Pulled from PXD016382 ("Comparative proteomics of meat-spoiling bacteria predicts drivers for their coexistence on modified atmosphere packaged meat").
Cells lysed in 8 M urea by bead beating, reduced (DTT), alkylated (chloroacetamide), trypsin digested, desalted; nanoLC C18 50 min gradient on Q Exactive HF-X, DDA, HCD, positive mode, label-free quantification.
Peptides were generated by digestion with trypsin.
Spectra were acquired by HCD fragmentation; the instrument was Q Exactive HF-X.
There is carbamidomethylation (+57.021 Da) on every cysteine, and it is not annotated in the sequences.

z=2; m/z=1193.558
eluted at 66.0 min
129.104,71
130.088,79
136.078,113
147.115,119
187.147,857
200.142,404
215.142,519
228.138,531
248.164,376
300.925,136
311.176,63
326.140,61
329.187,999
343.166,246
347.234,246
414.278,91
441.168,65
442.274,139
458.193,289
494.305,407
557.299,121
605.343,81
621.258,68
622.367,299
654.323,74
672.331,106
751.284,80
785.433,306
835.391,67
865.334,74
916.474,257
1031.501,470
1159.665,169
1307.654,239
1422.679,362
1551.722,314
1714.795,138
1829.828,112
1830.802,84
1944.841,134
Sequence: TINLDDYEDLYDMYQFVTK (almost certain, 99%)
Mods: none
Elemental formula: C108H156N22O37S
Calculated monoisotopic mass: 2385.0722 Da
Precursor neutral mass: 2385.101 Da
Peak labels:
  129.104 y1-H2O
  130.088 y1-NH3
  136.078 Imm-Y
  147.115 y1
  187.147 a2
  200.142 int. IN-CO
  215.142 b2
  228.138 int. IN
  248.164 y2
  311.176 b3-H2O
  329.187 b3
  343.166 int. NLD
  347.234 y3
  414.278 a4
  442.274 b4
  458.193 int. NLDD
  494.305 y4
  557.299 b5
  605.343 y5-NH3
  622.367 y5
  654.323 y10 2+
  672.331 b6
  785.433 y6
  835.391 b7
  916.474 y7
  1031.501 y8
  1307.654 y10
  1422.679 y11
  1551.722 y12
  1714.795 y13
  1829.828 y14
  1944.841 y15